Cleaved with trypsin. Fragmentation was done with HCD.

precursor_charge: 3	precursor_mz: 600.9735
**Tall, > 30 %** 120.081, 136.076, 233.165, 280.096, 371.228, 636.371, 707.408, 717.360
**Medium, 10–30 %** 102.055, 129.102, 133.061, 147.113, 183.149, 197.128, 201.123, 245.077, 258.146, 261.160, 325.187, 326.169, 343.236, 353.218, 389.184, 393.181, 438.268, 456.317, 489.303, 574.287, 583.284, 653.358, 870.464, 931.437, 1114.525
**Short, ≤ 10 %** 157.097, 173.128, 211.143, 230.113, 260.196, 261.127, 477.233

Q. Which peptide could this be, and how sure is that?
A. FLTDPIDEYAFTQLK
Estimated confidence: 99%

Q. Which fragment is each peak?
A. 147.113 = y1 | 260.196 = y2 | 489.303 = y4 | 636.371 = y5 | 707.408 = y6 | 870.464 = y7 | 261.160 = b2 | 477.233 = b4 | 574.287 = b5 | 931.437 = b8 | 129.102 = y1-H2O | 371.228 = y3-NH3 | 233.165 = a2 | 183.149 = int PI-CO | 211.143 = int PI | 230.113 = int TQ | 245.077 = int DE | 326.169 = int DPI | 102.055 = Imm-E | 120.081 = Imm-F | 136.076 = Imm-Y

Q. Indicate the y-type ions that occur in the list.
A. y1, y2, y4, y5, y6 and y7.

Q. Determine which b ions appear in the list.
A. b2, b4, b5 and b8.

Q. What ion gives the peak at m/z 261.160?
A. That peak, m/z 261.160, is b2: the first 2 residues (FL), charge 1+.